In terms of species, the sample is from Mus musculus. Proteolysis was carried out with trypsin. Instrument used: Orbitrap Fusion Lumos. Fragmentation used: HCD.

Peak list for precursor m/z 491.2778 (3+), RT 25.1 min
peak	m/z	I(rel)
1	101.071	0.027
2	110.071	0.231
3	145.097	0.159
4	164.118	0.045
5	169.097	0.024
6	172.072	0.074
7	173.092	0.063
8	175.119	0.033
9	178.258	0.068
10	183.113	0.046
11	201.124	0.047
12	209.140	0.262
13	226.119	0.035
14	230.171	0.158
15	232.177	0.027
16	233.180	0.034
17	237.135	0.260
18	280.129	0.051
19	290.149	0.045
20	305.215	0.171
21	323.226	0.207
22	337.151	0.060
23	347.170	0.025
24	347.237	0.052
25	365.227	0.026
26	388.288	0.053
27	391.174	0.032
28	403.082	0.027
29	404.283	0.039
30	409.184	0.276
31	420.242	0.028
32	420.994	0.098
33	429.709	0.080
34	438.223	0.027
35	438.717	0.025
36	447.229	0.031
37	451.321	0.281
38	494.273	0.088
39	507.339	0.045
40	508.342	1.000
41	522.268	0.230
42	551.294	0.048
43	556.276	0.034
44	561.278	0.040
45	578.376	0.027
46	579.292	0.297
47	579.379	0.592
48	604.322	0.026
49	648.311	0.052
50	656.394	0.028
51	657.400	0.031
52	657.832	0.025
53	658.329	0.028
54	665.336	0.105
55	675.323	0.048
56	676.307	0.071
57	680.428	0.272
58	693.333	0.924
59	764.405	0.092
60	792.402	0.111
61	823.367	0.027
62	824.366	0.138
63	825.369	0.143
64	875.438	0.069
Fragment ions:
- 451.321: y1
- 508.342: y2
- 579.379: y3
- 680.428: y4
- 237.135: b2
- 409.184: b4
- 522.268: b5
- 579.292: b6
- 290.149: b6^2+
- 693.333: b7
- 347.170: b7^2+
- 792.402: b8
- 447.229: b9^2+
- 391.174: b4-18
- 561.278: b6-18
- 675.323: b7-18
- 676.307: b7-17
- 875.438: b9-18
- 438.223: b9-18^2+
- 438.717: b9-17^2+
- 209.140: a2
- 494.273: a5
- 551.294: a6
- 665.336: a7
- 764.405: a8
- 145.097: int TA-28
- 172.072: int GN
- 173.092: int TA
- 183.113: int VT-18
- 201.124: int VT
- 110.071: imm. H
- 305.215: intact tag
Top candidate: HVGDLGNVTAGK[+304.2071]
ID confidence: confident
Intensity explained: 77%
Protein's organism: Mus musculus
Stretches of unproven order: H1-V2, G3-D4